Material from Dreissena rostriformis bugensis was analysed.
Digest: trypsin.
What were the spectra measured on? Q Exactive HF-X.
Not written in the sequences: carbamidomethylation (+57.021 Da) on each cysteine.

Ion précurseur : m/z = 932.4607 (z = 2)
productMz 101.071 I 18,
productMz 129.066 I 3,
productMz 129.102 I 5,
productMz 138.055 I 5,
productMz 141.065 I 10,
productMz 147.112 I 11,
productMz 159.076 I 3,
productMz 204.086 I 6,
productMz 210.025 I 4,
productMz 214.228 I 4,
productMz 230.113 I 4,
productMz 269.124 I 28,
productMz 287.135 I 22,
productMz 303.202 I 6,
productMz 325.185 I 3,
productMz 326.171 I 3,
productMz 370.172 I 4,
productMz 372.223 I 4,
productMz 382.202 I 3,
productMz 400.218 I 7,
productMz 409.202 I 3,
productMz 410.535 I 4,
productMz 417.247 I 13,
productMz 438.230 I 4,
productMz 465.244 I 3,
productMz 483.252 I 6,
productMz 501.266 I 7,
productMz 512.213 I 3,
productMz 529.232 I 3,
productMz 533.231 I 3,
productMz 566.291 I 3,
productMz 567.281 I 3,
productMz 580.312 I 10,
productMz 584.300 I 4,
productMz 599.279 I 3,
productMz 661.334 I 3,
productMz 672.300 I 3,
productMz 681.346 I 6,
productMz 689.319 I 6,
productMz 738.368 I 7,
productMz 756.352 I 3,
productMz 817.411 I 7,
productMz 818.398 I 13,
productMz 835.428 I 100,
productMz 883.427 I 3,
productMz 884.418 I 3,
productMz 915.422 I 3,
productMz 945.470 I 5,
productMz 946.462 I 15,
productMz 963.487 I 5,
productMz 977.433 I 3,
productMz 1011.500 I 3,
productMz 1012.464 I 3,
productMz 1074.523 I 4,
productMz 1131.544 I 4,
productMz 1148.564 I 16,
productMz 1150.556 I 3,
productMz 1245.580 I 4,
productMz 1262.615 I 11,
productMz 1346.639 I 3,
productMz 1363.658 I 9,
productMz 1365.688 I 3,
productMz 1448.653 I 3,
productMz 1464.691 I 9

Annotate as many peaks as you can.
y1: 147.112
y3: 303.202
y4: 417.247
y5: 580.312
y8: 835.428
y9: 963.487
y11: 1148.564
y12: 1262.615
y13: 1363.658
y14: 1464.691
b2: 159.076
b3: 287.135
b4: 400.218
b5: 501.266
y1-18: 129.102
y8-18: 817.411
y8-17: 818.398
y9-18: 945.470
y9-17: 946.462
y10-17: 1074.523
y11-17: 1131.544
y12-17: 1245.580
y13-17: 1346.639
b2-18: 141.065
b3-18: 269.124
b5-18: 483.252
b6-18: 584.300
b8-17: 756.352
b9-18: 883.427
b9-17: 884.418
b10-17: 1012.464
a4: 372.223
internal TQ: 230.113
internal PGTYN: 533.231
Imm-Q: 101.071

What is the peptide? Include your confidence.
1. GTQLTTNGQQPGTYNGVK | 99%

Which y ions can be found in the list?
y1, y3, y4, y5, y8, y9, y11, y12, y13 and y14.

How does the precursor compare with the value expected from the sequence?
The error is -2.9 ppm, given a calculated m/z of 932.4634.

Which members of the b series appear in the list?
b2, b3, b4 and b5.

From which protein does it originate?
Uncharacterized protein (DPMN_176532, A0A9D4E9N2, Dreissena polymorpha), residues 1066 to 1083.